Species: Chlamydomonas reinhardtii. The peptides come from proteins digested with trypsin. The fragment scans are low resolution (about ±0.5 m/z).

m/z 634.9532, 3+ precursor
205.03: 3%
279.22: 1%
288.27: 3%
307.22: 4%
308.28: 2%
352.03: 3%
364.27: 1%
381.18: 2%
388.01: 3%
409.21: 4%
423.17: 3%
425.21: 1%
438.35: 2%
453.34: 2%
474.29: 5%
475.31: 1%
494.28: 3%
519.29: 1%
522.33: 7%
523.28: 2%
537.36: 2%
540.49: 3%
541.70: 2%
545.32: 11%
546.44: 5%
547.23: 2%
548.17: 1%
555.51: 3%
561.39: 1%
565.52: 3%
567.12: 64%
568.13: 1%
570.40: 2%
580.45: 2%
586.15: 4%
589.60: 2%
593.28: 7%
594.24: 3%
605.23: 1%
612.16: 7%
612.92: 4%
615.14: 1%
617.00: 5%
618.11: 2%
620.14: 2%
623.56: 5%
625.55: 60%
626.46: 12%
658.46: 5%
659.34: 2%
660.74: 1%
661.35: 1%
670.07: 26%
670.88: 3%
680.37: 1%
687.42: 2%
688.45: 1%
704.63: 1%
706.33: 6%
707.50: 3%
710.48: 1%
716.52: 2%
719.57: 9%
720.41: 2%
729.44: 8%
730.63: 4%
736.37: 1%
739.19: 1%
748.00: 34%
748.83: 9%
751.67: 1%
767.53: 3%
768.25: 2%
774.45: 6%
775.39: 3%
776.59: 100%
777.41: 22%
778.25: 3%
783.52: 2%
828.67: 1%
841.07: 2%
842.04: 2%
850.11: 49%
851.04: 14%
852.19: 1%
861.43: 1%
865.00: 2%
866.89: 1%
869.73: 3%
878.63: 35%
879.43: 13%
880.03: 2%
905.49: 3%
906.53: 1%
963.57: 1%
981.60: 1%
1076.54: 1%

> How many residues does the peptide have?
17 residues long.

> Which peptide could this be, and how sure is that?
* FGFGGVDNGFMSFDHLR (confidence 99%)

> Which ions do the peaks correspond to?
b2 205.03
y2 288.27
b3 352.03
b4 409.21
y4-H2O 522.33
y9++ 555.51
y15+++ 567.12
y11++ 670.07
y12++ 719.57
y13++ 748.00
y6 774.45
y6 13C 775.39
y14++ 776.59
y15++ 850.11
b16++ 865.00
y16++ 878.63
y7 905.49
y7 13C 906.53

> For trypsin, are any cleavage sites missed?
It has none.

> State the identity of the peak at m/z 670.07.
Assignment for m/z 670.07: y11++, i.e. the last 11 residues (DNGFMSFDHLR), charge 2+.

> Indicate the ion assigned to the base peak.
m/z 776.59 represents y14++, namely the last 14 residues (GGVDNGFMSFDHLR), charge 2+.